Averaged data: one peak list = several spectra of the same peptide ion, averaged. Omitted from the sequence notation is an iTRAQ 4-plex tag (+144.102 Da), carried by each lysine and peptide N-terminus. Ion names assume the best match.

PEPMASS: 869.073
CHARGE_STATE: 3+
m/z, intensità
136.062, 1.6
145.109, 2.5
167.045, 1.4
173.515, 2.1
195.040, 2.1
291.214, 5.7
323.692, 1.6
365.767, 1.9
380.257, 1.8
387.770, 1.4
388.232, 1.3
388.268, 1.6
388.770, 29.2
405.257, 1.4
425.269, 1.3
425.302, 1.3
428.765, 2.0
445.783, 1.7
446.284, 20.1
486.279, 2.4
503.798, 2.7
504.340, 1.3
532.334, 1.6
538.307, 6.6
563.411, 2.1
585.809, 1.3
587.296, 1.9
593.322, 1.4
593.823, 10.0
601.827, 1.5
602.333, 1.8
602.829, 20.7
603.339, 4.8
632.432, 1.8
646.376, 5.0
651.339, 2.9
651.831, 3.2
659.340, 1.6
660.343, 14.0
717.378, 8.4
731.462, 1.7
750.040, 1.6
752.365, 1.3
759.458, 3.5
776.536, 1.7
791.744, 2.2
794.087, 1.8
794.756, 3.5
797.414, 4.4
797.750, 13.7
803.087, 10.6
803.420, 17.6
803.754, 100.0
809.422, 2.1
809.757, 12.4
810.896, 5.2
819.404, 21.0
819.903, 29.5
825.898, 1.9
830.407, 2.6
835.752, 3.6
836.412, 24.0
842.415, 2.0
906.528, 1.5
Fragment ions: 145.11 (tag ion); 291.21 (y1); 323.69 (b3++); 380.26 (y4-NH3++); 388.77 (y4++); 446.28 (y5++); 503.80 (y6++); 504.34 (a2); 532.33 (b2); 538.31 (y7-H3PO4++); 563.41 (y2); 587.30 (y7++); 602.83 (y8-H3PO4++); 603.34 (y8-H3PO4++ iso1); 646.38 (b3); 660.34 (y9-H3PO4++); 731.46 (a4); 759.46 (b4); 776.54 (y4); 836.41 (prec-H3PO4+++); 906.53 (b5)
Matches:
* DKNLFS(+79.97)DDES(+79.97)DDGRKK 99%
Elemental formula: C92[13C]12H171N27[15N]4O42P2
Residues the ladder does not order: D1-K2, S6-E9, G13-R14

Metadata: The sample comes from Plasmodium falciparum. The technique used to fragment the peptides was HCD.